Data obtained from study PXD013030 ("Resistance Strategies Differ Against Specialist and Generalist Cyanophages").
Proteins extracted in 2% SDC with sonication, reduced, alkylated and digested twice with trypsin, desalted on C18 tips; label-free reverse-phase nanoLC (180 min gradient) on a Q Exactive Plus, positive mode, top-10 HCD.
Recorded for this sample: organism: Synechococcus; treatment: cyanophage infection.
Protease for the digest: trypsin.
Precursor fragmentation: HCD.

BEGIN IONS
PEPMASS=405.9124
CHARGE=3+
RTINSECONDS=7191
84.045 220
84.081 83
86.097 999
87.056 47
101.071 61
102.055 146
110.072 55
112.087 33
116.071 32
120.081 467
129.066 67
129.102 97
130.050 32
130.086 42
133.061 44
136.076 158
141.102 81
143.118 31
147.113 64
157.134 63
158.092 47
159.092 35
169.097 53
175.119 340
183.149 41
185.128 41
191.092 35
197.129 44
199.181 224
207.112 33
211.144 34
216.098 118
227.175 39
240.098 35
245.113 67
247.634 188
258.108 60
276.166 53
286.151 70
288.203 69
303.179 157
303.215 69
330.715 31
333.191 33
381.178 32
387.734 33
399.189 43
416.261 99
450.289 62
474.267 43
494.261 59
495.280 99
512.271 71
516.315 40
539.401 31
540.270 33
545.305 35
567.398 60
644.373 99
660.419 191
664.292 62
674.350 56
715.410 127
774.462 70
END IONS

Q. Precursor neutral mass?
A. The m/z less the proton mass (1.00728), all multiplied by 3, is 1214.715 Da.

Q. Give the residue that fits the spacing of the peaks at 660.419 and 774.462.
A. Gap of 114.043 observed, consistent with residue mass 114.043 for asparagine (N).

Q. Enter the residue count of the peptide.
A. It contains 10 residues.

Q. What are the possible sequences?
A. LITNNPIFRK
Posterior probability: 0.99

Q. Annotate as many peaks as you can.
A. imm(K-NH3) at 84.081; imm(L/I) at 86.097; imm(N) at 87.056; imm(R-NH3) at 112.087; imm(F) at 120.081; y1-H2O at 129.102; y1-NH3 at 130.086; y1 at 147.113; a2 at 199.181; b2 at 227.175; y2 at 303.215; y5²⁺ at 330.715; y6²⁺ at 387.734; y8²⁺ at 495.280; y5 at 660.419; y6 at 774.462

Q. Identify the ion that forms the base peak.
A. It is imm(L/I) at m/z 86.097: the immonium ion of leucine or isoleucine.

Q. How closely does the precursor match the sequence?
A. The mass error is +1.5 ppm, as the calculated m/z is 405.9118.

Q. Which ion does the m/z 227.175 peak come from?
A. The signal at m/z 227.175 is annotated b2: the first 2 residues (LI), charge 1+.

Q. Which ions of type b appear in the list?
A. b2.